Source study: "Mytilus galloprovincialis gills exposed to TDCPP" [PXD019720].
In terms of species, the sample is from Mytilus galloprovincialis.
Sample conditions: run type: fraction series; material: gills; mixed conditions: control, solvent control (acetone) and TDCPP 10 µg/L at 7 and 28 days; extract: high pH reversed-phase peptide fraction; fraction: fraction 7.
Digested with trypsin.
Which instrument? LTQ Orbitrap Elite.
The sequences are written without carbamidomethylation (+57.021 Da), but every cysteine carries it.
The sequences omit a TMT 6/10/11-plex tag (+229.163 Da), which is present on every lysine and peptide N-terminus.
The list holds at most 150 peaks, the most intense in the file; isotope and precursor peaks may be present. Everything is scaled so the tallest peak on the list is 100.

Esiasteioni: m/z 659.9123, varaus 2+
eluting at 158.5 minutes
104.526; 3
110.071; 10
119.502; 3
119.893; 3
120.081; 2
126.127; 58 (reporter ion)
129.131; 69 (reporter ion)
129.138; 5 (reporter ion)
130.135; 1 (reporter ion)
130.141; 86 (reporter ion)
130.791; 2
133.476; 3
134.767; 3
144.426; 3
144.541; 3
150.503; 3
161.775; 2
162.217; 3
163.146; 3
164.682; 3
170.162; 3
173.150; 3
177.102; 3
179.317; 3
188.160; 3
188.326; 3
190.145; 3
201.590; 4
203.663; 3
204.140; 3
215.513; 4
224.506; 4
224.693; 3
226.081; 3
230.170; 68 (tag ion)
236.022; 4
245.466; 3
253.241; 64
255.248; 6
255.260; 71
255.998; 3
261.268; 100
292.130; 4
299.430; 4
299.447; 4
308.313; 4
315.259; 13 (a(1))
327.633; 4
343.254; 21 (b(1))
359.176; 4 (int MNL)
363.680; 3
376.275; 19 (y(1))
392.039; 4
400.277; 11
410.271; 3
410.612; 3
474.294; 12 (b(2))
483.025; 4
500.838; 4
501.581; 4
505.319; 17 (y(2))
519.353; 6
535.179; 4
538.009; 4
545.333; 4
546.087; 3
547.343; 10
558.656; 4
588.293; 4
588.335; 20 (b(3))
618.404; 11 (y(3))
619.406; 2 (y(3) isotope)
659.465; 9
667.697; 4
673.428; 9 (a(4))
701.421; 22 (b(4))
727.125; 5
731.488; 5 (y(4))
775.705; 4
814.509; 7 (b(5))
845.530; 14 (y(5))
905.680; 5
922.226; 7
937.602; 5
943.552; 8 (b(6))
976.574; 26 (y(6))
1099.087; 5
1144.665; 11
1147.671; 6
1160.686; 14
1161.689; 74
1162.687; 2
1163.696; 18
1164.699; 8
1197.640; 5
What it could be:
1. LMNLLEK	95%
Formula: C54[13C]8H109N11[15N]2O15S; Calculated monoisotopic mass: 1317.8096 Da; Precursor mass error: +0.3 ppm; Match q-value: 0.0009; Measured neutral mass: 1317.810 Da; Residues the ladder does not order: none